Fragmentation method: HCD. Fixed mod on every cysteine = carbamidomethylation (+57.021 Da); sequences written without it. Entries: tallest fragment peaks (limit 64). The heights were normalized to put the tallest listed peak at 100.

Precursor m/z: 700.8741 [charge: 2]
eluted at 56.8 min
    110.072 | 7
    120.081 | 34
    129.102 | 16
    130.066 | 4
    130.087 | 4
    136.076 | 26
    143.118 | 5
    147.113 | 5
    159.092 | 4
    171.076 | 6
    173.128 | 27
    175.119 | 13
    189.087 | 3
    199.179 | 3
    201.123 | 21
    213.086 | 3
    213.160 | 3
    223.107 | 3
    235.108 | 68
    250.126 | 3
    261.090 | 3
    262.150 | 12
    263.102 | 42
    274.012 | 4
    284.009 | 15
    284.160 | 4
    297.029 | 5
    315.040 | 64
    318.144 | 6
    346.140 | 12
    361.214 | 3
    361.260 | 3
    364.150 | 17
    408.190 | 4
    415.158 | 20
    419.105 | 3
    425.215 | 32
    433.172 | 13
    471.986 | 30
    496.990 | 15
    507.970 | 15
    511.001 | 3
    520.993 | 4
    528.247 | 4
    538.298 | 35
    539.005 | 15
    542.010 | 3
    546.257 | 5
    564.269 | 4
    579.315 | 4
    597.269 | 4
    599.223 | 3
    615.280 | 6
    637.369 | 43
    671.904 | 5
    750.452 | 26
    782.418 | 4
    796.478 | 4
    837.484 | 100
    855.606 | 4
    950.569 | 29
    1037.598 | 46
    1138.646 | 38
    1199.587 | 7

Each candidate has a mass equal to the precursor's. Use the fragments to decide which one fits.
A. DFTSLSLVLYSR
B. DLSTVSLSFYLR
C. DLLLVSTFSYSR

Option A. Matched ions (b and y): 13 for A, 1 for B and 3 for C.

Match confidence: 0.99
Matched peaks: y(7) at 837.484, a(2) at 235.108, y(9) at 1037.598, y(5) at 637.369, b(2) at 263.102, y(10) at 1138.646, y(4) at 538.298, imm(F) at 120.081, y(3) at 425.215, y(8) at 950.569, internal SL-CO at 173.128, imm(Y) at 136.076, y(6) at 750.452, internal SL at 201.123, b(3) at 364.150, y(1) at 175.119, b(4)-H2O at 433.172, y(2) at 262.150, b(3)-H2O at 346.140, internal TS-H2O at 171.076, b(5)-H2O at 546.257, y(3)-NH3 at 408.190, b(5) at 564.269, internal TS at 189.087, internal LV at 213.160